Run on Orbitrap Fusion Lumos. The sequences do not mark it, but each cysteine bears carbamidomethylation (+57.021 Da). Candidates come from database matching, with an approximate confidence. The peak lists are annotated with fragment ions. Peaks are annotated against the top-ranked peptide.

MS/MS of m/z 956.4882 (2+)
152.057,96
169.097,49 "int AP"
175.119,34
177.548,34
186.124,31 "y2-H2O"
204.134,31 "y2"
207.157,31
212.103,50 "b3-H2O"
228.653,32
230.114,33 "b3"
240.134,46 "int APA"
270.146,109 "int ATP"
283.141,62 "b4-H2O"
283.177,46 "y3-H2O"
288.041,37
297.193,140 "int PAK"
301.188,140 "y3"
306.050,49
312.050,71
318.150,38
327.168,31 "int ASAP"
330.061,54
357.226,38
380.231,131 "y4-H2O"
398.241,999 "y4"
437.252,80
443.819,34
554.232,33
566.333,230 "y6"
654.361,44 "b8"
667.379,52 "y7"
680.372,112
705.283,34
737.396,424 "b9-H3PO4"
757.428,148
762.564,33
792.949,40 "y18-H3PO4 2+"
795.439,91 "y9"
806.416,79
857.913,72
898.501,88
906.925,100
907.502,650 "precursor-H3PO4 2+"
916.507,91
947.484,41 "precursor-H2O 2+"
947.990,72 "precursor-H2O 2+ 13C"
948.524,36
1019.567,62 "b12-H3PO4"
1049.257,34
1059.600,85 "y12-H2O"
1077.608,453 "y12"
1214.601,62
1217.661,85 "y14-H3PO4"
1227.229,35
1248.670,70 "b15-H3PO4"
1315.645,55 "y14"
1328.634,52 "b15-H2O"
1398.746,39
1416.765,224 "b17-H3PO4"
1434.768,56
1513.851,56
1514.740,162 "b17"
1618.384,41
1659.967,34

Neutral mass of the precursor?
It is 1910.962 Da, since (m/z − 1.00728) × 2 gives that value.

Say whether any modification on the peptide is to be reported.
Yes, the peptide has phosphorylation on T9.

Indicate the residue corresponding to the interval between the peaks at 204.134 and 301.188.
The match is proline (P): gap 97.054, residue mass 97.053.

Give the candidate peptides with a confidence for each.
{"AASAPAKGT[+79.9663]PGKGATPAPPGK": 0.99}

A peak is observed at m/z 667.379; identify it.
The peak at m/z 667.379 belongs to y7, i.e. the last 7 residues (TPAPPGK), charge 1+.

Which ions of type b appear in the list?
b3, b8 and b17.

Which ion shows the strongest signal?
The ion observed at m/z 398.241 is y4. It represents the last 4 residues (PPGK), charge 1+.

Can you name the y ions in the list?
y2, y3, y4, y6, y7, y9, y12 and y14.